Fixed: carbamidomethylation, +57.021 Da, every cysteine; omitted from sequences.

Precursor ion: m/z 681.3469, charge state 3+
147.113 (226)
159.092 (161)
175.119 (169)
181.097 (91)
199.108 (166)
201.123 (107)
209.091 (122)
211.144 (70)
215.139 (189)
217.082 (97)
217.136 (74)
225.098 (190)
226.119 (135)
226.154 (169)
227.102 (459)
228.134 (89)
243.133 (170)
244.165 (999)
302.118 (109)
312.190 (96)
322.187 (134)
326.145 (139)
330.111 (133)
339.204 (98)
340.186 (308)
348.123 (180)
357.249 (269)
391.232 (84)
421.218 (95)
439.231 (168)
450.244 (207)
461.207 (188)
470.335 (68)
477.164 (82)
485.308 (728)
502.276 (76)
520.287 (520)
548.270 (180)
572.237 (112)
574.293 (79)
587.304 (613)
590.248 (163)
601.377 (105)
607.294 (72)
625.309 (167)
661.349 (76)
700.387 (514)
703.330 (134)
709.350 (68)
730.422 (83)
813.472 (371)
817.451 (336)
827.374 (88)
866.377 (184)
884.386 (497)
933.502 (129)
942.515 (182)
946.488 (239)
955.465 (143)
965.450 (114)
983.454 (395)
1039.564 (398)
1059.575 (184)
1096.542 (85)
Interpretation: SHTLWSN[Deamidated]GVLESEMIIPK
Confidence: 0.98
Formula: C91H144N22O29S
Precursor mass error: -0.1 ppm
Share of listed intensity explained: 44%
Bonds covered: 15 of 17
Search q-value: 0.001
Measured neutral mass: 2041.019 Da
Identified fragments:
147.113	y1
159.092	imm W
225.098	b2
226.154	y2-H2O
244.165	y2
326.145	b3
330.111	int. SEM-H2O
348.123	int. SEM
357.249	y3
421.218	b4-H2O
439.231	b4
461.207	int. SEMI
470.335	y4
477.164	int. ESEM
601.377	y5
607.294	b5-H2O
625.309	b5
730.422	y6
817.451	y7
827.374	b7
866.377	b8-H2O
884.386	b8
946.488	y8
955.465	a9
965.450	b9-H2O
983.454	b9
1059.575	y9
1096.542	b10

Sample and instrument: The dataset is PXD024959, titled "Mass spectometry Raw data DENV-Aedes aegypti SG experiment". Species listed for the study: Aedes aegypti and Dengue virus. Proteins were cut into peptides with trypsin.